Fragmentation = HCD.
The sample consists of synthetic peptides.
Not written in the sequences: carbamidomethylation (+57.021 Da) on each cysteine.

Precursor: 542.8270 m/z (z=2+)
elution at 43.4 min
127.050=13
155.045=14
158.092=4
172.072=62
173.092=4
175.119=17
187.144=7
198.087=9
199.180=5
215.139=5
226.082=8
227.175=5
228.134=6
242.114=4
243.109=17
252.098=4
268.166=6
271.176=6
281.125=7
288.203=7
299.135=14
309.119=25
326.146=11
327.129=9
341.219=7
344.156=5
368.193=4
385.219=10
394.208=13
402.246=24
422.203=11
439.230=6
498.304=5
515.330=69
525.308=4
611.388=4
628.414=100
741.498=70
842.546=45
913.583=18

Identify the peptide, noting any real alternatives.
  GNATLLLNLR, 0.99

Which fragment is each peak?
155.045 -> b2-NH3; 158.092 -> y1-NH3; 172.072 -> b2; 173.092 -> AT internal; 175.119 -> y1; 187.144 -> TL-CO internal; 199.180 -> LL-CO internal; 215.139 -> TL internal; 226.082 -> b3-NH3; 227.175 -> LL internal; 228.134 -> LN internal; 243.109 -> b3; 271.176 -> y2-NH3; 288.203 -> y2; 326.146 -> b4-H2O; 327.129 -> b4-NH3; 341.219 -> LLN internal; 344.156 -> b4; 385.219 -> y3-NH3; 402.246 -> y3; 439.230 -> b5-H2O; 498.304 -> y4-NH3; 515.330 -> y4; 611.388 -> y5-NH3; 628.414 -> y5; 741.498 -> y6; 842.546 -> y7; 913.583 -> y8

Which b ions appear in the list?
b2, b3 and b4.

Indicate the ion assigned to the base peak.
The m/z 628.414 peak is y5, meaning the last 5 residues (LLNLR), charge 1+.